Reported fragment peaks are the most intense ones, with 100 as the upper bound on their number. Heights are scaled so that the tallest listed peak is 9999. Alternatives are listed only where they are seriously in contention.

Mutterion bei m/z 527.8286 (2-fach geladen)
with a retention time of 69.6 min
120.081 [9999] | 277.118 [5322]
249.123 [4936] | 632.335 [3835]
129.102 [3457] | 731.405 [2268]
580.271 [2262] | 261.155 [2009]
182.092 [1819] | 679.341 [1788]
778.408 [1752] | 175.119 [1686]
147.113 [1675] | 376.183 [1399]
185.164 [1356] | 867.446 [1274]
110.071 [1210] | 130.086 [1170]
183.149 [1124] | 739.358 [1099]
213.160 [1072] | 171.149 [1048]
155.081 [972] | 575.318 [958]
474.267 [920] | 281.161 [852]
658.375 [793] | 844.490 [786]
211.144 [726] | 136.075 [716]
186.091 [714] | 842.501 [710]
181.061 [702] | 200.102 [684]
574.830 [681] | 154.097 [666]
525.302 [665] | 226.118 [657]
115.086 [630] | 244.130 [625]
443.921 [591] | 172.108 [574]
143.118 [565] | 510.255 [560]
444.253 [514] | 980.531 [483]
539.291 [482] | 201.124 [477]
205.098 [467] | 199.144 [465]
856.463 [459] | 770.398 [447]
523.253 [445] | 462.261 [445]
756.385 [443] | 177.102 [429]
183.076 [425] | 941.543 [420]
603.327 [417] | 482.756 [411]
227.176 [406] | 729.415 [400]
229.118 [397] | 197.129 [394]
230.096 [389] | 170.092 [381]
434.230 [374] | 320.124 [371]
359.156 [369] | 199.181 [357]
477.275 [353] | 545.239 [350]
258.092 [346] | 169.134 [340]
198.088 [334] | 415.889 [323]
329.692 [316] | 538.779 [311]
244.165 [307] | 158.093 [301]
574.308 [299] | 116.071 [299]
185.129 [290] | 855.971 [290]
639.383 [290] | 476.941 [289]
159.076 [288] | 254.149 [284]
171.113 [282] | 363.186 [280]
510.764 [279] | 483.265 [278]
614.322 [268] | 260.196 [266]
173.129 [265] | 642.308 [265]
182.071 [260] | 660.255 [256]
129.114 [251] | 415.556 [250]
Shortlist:
1. VLLAPVVSEK, probability 0.90
Mods: none | Formula: C49H87N11O14 | Calculated mass: 1053.6434 Da | Mass error: -0.7 ppm | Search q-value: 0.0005 | Protein match: Large ribosomal subunit protein uL23 (rplW, Q1LI39) | Position in protein: 14-23 | Order not shown by the fragments: V1-L2, S8-E9
Labelled peaks: y1 = 147.113, y3 = 363.186, y4 = 462.261, y5^2+ = 281.161, y6 = 658.375, y6^2+ = 329.692, y7 = 729.415, y8 = 842.501, b2 = 213.160, y1-H2O = 129.102, y1-NH3 = 130.086, y4-H2O = 444.253, a2 = 185.164

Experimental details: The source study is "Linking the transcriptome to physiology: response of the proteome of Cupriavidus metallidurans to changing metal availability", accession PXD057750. Sample organism: Cupriavidus metallidurans CH34. Experimental condition: medium: Tris-buffered mineral salt medium with sodium gluconate. Protease for the digest: trypsin. Tandem mass spectra were obtained on Orbitrap Exploris 480 by means of HCD fragmentation.